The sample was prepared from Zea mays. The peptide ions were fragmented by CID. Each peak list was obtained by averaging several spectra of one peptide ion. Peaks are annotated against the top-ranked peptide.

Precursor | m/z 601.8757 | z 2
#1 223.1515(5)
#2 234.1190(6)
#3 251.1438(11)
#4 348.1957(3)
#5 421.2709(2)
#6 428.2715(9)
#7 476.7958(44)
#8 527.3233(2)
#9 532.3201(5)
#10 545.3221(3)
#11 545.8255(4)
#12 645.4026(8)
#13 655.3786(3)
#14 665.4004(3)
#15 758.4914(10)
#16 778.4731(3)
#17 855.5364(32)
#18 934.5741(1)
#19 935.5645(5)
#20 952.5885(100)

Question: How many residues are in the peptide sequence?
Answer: Number of residues: 10.

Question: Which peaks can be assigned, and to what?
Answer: 532.3201 -> y4+ | 645.4026 -> y5+ +I | 758.4914 -> y6+ +L | 855.5364 -> y7+ +P | 428.2715 -> y7++ | 952.5885 -> y8+ +P | 476.7958 -> y8++ | 545.3221 -> y9++ +H | 251.1438 -> b2+ +LH | 348.1957 -> b3+ +P | 935.5645 -> y8-NH3+ | 223.1515 -> a2+ | 421.2709 -> int. PPLI | 665.4004 -> int. PPLIML | 545.8255 -> y9++ isotope

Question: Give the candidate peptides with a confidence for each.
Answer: LHPPLIMLLR - 0.99

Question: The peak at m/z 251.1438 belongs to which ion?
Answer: That's b2+ at m/z 251.1438, in other words the first 2 residues (LH), charge 1+.